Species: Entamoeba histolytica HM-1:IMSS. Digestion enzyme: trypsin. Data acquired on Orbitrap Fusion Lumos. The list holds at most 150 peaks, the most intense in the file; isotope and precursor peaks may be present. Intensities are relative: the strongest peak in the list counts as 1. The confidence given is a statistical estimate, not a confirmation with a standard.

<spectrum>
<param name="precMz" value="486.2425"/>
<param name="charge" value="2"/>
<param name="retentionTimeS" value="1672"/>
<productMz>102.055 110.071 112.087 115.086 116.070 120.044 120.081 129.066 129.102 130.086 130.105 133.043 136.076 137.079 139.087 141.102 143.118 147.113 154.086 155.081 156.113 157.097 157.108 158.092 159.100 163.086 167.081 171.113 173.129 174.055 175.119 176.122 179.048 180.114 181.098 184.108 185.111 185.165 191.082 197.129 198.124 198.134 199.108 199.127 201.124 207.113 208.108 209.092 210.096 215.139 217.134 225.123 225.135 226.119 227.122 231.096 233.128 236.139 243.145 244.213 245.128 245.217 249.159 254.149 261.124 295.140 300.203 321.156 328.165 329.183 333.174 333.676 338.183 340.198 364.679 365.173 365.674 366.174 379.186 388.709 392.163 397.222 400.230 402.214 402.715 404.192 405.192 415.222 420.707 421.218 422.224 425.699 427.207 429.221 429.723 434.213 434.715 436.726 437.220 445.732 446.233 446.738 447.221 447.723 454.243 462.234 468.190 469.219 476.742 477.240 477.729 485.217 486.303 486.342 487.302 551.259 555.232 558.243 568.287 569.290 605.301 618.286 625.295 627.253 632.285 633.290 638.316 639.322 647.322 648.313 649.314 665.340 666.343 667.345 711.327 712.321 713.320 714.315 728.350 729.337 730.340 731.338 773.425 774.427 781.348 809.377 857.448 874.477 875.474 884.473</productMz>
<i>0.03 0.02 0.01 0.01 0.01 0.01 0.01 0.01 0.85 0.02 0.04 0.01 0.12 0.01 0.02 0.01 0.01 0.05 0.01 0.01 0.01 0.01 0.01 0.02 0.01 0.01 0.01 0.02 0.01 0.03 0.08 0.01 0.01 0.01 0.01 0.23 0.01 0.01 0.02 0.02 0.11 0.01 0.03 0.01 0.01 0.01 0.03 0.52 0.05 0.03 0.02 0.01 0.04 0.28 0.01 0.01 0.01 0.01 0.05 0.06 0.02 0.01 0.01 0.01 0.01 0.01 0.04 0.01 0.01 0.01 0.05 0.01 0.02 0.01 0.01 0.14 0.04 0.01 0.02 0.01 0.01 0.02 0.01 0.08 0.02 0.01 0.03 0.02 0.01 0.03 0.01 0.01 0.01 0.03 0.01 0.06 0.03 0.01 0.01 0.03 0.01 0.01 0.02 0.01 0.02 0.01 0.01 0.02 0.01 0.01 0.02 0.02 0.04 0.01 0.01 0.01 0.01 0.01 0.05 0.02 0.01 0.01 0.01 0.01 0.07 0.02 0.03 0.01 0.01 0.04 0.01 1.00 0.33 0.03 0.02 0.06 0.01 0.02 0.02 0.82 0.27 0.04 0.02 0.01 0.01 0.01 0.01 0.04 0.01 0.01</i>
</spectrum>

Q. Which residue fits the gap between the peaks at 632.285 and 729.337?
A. Difference 97.052, in line with proline (P) (residue mass 97.053).

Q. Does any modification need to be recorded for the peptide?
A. Yes, this peptide carries oxidation on M5.

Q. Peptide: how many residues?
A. 7 residues.

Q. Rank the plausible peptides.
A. NKPFM[Oxidation]YR
Reliability: 99%

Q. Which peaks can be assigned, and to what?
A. y1 (175.119), y2 (338.183), y4 (632.285), y5 (729.337), y5^2 (365.173), y6^2 (429.221), b2 (243.145), b3 (340.198), y1-H2O (157.108), y1-NH3 (158.092), y2-NH3 (321.156), y3-CH4SO (421.218), y3-NH3 (468.190), y4-CH4SO (568.287), y5-CH4SO (665.340), y5-CH4SO^2 (333.174), y6-CH4SO^2 (397.222), y6-NH3^2 (420.707), b2-H2O (225.135), b2-NH3 (226.119), precursor-CH4SO^2 (454.243), precursor-NH3^2 (477.729), internal PFM[Oxidation] (392.163), Imm-R-NH3 (112.087), Imm-F (120.081), Imm-Y (136.076), Imm-Y iso1 (137.079), y1 iso1 (176.122), b2-NH3 iso1 (227.122), y5-CH4SO^2 iso1 (333.676), y5^2 iso1 (365.674), y5^2 iso2 (366.174), y3-CH4SO iso1 (422.224), y6^2 iso1 (429.723), y4-CH4SO iso1 (569.290), y4 iso1 (633.290), y5-CH4SO iso1 (666.343), y5-CH4SO iso2 (667.345), y5 iso1 (730.340), y5 iso2 (731.338)

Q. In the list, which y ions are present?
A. y1, y2, y4, y5 and y6.